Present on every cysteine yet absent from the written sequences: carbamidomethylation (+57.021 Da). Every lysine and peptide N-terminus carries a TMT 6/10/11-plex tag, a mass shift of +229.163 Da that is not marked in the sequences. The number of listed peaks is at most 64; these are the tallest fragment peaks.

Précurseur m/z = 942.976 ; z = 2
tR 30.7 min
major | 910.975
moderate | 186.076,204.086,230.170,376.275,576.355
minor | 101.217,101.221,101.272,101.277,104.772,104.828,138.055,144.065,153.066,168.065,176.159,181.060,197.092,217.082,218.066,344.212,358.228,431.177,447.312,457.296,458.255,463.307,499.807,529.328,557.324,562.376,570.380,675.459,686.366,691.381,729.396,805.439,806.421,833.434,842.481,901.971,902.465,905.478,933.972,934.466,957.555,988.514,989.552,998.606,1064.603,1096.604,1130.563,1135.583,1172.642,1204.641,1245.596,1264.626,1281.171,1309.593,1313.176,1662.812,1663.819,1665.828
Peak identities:
- 230.17: cleaved tag
- 344.21: b1
- 376.28: y1
- 447.31: y2
- 458.26: b2
- 529.33: a3
- 557.32: b3
- 576.36: y3
- 686.37: b4
- 691.38: y4
- 805.44: a5
- 833.43: b5
- 905.48: y6
- 910.98: precursor-64^2
- 933.97: precursor-18^2
- 934.47: precursor-17^2
- 988.51: y7-64
- 1130.56: b8-64
- 1135.58: y8-64
- 1245.60: b9-64
- 1264.63: y9-64
- 1309.59: b9
Top candidate: NNVEFM(ox)VDDEAK [0.99]
Elemental formula: C75[13C]8H131N17[15N]2O28S; Explained intensity: 56%; Cleavages seen: 10 of 11; From protein: Dissimilatory-type sulfite reductase subunit beta (dsrB, A0A6P1ZKV4); Protein positions: 99-110; Precursor neutral mass: 1883.937 Da

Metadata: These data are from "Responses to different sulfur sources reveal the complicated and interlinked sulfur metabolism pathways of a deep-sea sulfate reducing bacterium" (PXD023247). The sample analysed here came from Oceanidesulfovibrio marinus. Sample conditions: run type: fraction series; strain: CS1; material: cells. enzyme=trypsin. MS instrument: Q Exactive Plus | fragmentation: HCD.